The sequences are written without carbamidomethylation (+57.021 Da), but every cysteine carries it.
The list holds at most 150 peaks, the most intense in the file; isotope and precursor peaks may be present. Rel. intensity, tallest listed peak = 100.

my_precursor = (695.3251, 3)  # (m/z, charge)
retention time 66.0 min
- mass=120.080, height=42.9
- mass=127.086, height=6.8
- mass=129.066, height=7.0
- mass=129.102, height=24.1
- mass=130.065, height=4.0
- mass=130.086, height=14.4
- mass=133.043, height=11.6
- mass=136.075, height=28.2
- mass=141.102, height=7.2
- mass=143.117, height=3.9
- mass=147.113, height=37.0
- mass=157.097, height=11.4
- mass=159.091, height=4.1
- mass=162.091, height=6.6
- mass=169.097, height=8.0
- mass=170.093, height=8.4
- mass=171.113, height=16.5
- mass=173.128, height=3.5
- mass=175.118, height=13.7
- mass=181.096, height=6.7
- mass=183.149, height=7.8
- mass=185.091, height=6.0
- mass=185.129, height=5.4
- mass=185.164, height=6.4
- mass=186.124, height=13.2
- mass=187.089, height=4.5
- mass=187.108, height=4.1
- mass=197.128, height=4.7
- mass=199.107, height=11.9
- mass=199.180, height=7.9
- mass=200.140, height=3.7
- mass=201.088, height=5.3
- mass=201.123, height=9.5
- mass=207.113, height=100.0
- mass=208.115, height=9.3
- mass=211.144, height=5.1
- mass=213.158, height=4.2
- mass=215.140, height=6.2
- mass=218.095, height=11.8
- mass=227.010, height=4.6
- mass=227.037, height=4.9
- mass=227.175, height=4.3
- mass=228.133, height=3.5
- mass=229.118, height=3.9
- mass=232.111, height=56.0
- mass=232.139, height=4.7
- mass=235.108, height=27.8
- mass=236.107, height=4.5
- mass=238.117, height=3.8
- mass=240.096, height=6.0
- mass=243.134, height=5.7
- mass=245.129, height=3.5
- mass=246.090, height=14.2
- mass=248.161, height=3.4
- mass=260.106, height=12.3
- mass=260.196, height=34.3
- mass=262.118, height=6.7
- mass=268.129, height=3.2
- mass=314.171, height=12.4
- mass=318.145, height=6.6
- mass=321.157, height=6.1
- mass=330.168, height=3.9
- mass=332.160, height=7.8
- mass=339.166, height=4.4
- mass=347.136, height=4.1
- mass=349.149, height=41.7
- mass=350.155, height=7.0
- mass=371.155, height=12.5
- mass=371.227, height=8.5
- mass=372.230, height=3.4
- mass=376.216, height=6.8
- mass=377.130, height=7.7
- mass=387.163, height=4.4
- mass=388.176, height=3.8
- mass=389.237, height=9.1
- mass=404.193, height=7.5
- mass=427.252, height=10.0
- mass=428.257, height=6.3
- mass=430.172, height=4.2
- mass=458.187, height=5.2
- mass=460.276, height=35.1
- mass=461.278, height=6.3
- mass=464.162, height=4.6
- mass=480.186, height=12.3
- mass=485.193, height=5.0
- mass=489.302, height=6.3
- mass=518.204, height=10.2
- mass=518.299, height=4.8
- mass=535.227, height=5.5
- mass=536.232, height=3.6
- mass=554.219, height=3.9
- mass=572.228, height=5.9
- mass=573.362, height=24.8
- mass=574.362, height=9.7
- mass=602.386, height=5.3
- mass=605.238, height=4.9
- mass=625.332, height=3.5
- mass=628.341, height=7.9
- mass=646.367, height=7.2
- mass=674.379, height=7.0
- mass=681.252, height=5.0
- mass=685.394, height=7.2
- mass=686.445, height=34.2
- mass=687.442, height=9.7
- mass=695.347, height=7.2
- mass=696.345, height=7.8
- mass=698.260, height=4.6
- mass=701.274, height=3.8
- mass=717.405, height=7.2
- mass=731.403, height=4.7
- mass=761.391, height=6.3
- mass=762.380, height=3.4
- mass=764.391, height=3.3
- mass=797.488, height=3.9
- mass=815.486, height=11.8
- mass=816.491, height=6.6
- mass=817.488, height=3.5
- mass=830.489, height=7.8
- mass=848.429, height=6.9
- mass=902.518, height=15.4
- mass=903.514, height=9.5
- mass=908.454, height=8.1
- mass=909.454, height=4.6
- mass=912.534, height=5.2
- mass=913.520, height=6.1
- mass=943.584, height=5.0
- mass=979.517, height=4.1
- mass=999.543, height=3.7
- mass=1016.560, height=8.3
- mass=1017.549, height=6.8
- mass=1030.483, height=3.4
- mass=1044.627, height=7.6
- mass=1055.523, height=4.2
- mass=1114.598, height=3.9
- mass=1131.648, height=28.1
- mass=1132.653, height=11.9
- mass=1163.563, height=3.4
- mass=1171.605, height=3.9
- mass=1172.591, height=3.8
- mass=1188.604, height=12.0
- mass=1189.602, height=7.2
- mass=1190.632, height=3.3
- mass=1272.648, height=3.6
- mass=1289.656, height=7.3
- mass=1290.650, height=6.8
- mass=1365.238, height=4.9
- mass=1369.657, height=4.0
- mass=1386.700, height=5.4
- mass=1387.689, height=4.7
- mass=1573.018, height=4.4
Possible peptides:
- SFNMMSPTGDNSELLAEIK (confidence 99%)
Modified residues: none | Formula: C88H142N22O32S2 | Intensity explained: 54% | Backbone bonds with an ion: 15 of 18 | Taxon: Homo sapiens | Order taken from the database: S1-F2, M5-S6, G9-D10
Peak labels:
207.113,a2
120.080,imm F
349.149,b3
147.113,y1
460.276,y4
260.196,y2
686.445,y6
235.108,b2
573.362,y5
129.102,y1-H2O
171.113,int PT-CO
902.518,y8
130.086,y1-NH3
246.090,int NM
371.155,int PTGD
314.171,int LAE
480.186,b4
1188.604,y11
199.107,int PT
218.095,int NM-CO
815.486,y7
157.097,int SP-CO
427.252,int ELLA
574.362,y5+i
903.514,y8+i
208.115,a2+i
389.237,y3
371.227,y3-H2O
1016.560,y9
199.180,int LL-CO
377.130,int NMM
1289.656,y12
1189.602,y11+i
350.155,b3+i
1290.650,y12+i
181.096,int PT-H2O
262.118,int FN
816.491,y7+i
461.278,y4+i
215.140,int EL-CO
321.157,a3
185.091,int SP
572.228,int PTGDNS
243.134,int EL
185.129,int LA
1386.700,y13
201.088,int AE
698.260,b6
464.162,int NMMS
227.175,int LL
999.543,y9-NH3
817.488,y7+2i
372.230,y3-H2O+i
Probably co-isolated: CVSTLLDLIQTK, 2+, precursor 695.88. Ions: y2 248.161, b2 260.106, b3 347.136, y3 376.216, y4 489.302, y5 602.386, y8 943.584, y9 1044.627

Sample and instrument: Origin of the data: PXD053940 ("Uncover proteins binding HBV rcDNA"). The origin of the sample is Homo sapiens. Sample conditions: strain: HepG2-NTCP-K7; material: cell extract; time: 5 min; extract: streptavidin bead pull-down, urea elution. The digesting enzyme was trypsin. Acquisition details: instrument Orbitrap Exploris 480, fragmentation HCD.